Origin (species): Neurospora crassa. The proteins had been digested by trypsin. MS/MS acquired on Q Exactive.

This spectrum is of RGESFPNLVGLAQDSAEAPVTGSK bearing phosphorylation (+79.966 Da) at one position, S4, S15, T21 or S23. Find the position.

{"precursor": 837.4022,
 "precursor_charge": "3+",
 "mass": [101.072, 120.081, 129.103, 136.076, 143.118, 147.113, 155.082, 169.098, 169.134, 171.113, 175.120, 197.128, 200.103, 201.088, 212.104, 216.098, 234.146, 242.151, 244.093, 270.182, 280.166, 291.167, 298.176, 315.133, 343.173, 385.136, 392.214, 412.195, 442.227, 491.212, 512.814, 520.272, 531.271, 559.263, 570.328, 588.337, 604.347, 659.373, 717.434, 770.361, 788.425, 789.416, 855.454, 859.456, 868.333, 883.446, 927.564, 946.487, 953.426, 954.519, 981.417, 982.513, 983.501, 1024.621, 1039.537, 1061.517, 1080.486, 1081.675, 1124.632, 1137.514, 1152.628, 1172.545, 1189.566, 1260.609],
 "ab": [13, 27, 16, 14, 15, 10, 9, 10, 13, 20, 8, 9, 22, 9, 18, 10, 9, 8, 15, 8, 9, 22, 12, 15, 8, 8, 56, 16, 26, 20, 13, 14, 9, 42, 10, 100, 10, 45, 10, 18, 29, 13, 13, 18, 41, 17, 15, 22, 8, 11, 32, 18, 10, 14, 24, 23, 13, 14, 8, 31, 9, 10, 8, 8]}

A modification at S4 accounts for b7+ at 868.333, b8+ at 981.417 and b10+ at 1137.514, whereas one at S15 does not. Compatible with y4+ at 392.214, y6+ at 588.337 and y7+ at 659.373: S4. Not compatible: T21. The evidence from y4+ at 392.214, y6+ at 588.337 and y7+ at 659.373 fits S4 and not S23. The site of modification is S4; the peptide is RGES[Phospho]FPNLVGLAQDSAEAPVTGSK.

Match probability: 0.99
Explained peaks:
101.072: immonium Q
120.081: immonium F
129.103: y1-H2O+
143.118: internal-GL-CO
147.113: y1+
169.098: internal-AP
169.134: internal-PV-CO
171.113: internal-GL
197.128: internal-PV
200.103: internal-AQ
201.088: internal-AE
212.104: internal-PN
216.098: internal-QD-CO
234.146: y2+
242.151: internal-GLA
244.093: internal-QD
270.182: internal-LVG
280.166: internal-PVT-H2O
291.167: y3+
298.176: internal-PVT
315.133: internal-AQD
343.173: b3+
392.214: y4+
412.195: b4-H3PO4+
442.227: b8-H3PO4++
491.212: b8++
520.272: b10-H3PO4++
559.263: b5-H3PO4+
570.328: y6-H2O+
588.337: y6+
659.373: y7+
770.361: b7-H3PO4+
788.425: y8+
859.456: y9+
868.333: b7+
883.446: b8-H3PO4+
946.487: y10+
953.426: b18-NH3++
981.417: b8+
982.513: b9-H3PO4+
1039.537: b10-H3PO4+
1061.517: y11+
1080.486: b9+
1137.514: b10+
1152.628: b11-H3PO4+
1172.545: y12-NH3+
1189.566: y12+
1260.609: y13+